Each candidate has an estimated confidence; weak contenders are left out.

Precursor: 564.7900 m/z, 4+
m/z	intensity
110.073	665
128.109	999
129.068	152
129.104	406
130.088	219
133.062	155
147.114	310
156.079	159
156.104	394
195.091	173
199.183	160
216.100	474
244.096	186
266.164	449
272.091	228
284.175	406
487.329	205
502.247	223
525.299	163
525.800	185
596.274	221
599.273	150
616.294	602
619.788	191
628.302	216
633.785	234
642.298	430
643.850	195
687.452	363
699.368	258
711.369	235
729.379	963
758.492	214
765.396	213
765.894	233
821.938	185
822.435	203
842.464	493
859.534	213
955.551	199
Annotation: 147.114 = y1 +K, 284.175 = y2 +H, 502.247 = y4 +SM, 616.294 = y5 +N, 729.379 = y6 +L, 842.464 = y7 +I, 955.551 = y8 +I, 643.850 = y11 2+ +HGH, 765.396 = y13 2+ +DQ, 821.938 = y14 2+ +L, 156.104 = b1 +[Acetyl]-L, 129.104 = y1-H2O, 130.088 = y1-NH3, 266.164 = y2-H2O, 599.273 = y5-NH3, 711.369 = y6-H2O, 699.368 = y12-NH3 2+, 596.274 = b5-H2O, 642.298 = b11-H2O 2+, 128.109 = a1, 195.091 = int(HG), 216.100 = int(TN), 244.096 = int(NE), 110.073 = H immonium, 765.894 = y13 2+ M+1, 822.435 = y14 2+ M+1
Match: [Acetyl]-LTNNELDQHGHIILNSMHK (99%)
Mods: acetylation on the N-terminus; Theoretical neutral mass: 2255.1117 Da; Mass error: +8.5 ppm; Intensity explained: 77%; Protein: T-box transcription factor TBX20 (TBX20, Q9UMR3); Position in protein: 208-226; Order not shown by the fragments: T2-E5, D7-Q8, H9-H11, S16-M17

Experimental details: Sample from Homo sapiens. Digestion: trypsin. Note that fragmentation was by HCD.